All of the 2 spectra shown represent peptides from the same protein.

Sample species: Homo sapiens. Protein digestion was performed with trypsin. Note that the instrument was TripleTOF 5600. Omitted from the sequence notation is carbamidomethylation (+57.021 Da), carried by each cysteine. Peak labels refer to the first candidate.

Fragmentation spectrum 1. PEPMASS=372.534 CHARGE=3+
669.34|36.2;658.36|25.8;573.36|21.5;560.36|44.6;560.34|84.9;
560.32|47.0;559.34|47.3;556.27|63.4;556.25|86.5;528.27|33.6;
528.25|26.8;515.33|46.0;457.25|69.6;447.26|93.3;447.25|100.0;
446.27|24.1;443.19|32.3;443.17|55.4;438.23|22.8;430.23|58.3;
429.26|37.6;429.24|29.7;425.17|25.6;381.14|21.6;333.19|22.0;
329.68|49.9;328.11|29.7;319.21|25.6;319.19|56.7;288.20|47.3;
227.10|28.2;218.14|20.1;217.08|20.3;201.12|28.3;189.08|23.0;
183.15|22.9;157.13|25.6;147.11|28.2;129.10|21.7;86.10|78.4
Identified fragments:
86.10  Imm-L/I
129.10  y1-H2O
147.11  y1
189.08  a2
201.12  y2-NH3
217.08  b2
319.19  y3
328.11  b3-H2O
425.17  b4-H2O
429.24  y4-H2O
430.23  y4-NH3
443.17  b4
447.25  y4
556.25  b5
560.34  y5
669.34  b6
Proposed sequence: DTEPLIQTAK
Assignment confidence: 0.99
Other contenders: none

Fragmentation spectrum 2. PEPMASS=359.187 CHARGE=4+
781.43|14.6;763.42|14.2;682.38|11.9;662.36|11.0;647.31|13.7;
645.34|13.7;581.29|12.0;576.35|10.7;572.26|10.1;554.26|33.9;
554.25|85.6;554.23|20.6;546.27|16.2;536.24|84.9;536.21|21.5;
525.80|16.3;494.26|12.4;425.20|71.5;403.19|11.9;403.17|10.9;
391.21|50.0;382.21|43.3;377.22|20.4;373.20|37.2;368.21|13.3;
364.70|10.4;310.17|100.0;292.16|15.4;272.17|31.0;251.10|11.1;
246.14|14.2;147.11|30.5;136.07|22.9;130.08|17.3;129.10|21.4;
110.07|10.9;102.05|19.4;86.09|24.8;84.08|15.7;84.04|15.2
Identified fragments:
84.08  Imm-K-NH3
86.09  Imm-L/I
110.07  Imm-H
136.07  Imm-Y
147.11  y1
292.16  y2-H2O
310.17  y2
382.21  b7-H2O 2+
391.21  b7 2+
425.20  y3
494.26  b4
536.24  y4-H2O
554.25  y4
554.26  b10-NH3 2+
763.42  b7-H2O
781.43  b7
Proposed sequence: HKLDVTSVEDYK
Assignment confidence: 0.99
Other contenders: none

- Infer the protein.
  T-complex protein 1 subunit epsilon (CCT5, P48643).

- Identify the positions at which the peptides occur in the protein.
  DTEPLIQTAK (161-170), HKLDVTSVEDYK (264-275).

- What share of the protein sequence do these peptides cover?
  A total of 22 of 541 residues (4%).